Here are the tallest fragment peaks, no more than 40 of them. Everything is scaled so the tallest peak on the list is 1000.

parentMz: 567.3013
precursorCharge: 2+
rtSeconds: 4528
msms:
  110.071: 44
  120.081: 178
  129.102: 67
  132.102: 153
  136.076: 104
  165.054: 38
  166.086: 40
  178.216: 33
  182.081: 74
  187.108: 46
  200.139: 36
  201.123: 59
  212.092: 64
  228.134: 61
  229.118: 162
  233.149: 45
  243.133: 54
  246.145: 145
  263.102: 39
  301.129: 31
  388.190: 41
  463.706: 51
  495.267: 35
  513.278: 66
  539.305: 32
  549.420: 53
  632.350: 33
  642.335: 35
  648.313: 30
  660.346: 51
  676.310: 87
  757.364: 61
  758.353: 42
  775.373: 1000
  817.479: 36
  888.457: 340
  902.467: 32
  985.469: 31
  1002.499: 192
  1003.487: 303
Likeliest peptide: ERLNFDINL
Chance of being right: 0.99
PTMs: none | Error: +0.3 ppm | Source protein: Telomerase protein component 1 (TEP1, Q99973) | Location: 2449-2457 | Observed mass: 1132.588 Da | Stretches of unproven order: E1-N4
Annotation: 132.102 = y1, 246.145 = y2, 513.278 = b4, 660.346 = b5, 775.373 = b6, 388.190 = b6^2, 888.457 = b7, 1002.499 = b8, 228.134 = y2-18, 229.118 = y2-17, 495.267 = b4-18, 642.335 = b5-18, 757.364 = b6-18, 758.353 = b6-17, 985.469 = b8-17, 632.350 = a5, 263.102 = int(FD), 120.081 = Imm-F

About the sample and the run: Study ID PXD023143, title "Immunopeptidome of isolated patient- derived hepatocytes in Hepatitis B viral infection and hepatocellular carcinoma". The origin of the sample is Homo sapiens. The samples were not digested with a protease. Instrument used: Orbitrap Fusion Lumos. Fragmentation used: HCD.